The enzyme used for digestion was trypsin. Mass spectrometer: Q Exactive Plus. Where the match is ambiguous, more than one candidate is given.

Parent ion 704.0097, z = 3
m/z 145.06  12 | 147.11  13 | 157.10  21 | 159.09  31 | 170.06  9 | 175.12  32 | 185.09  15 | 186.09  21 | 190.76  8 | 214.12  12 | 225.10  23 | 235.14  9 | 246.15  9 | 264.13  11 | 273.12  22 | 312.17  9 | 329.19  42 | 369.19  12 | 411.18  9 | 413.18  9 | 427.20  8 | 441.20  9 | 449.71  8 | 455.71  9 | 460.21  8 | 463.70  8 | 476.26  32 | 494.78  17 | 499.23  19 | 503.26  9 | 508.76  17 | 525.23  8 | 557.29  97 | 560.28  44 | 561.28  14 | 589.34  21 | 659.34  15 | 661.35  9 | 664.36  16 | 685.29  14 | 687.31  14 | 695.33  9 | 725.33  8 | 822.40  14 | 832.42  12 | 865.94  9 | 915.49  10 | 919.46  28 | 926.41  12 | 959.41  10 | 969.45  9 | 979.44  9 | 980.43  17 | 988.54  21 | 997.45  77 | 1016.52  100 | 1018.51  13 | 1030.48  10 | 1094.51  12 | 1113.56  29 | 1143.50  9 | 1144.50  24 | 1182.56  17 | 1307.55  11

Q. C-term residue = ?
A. R = arginine.

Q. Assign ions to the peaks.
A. 1016.52 (y9), 557.29 (y10²⁺), 997.45 (b9), 329.19 (y3), 476.26 (y4), 175.12 (y1), 1113.56 (y10), 919.46 (y8), 225.10 (internal-HS), 273.12 (internal-SNA), 157.10 (a2), 186.09 (internal-NA), 589.34 (y5), 499.23 (b9²⁺), 508.76 (y9²⁺), 980.43 (b9-NH3), 185.09 (b2), 832.42 (y7), 1094.51 (b10), 926.41 (b8), 312.17 (y3-NH3), 969.45 (a9), 979.44 (b9-H2O), 411.18 (internal-PPSE), 460.21 (b4), 525.23 (internal-PPSEN), 463.70 (b8²⁺), 725.33 (b6)

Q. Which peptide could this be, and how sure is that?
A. SPQFQHSNAPPSENLFPGR
P(correct): 99%

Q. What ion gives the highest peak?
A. m/z 1016.52 is y9: the last 9 residues (PSENLFPGR), charge 1+.

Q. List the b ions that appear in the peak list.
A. b2, b4, b6, b8, b9 and b10.

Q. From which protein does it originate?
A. Probable ADP-ribosylation factor GTPase-activating protein AGD14 (AGD14, Q8RXE7), residues 247 to 265; it is shared, with other genes numbering 5.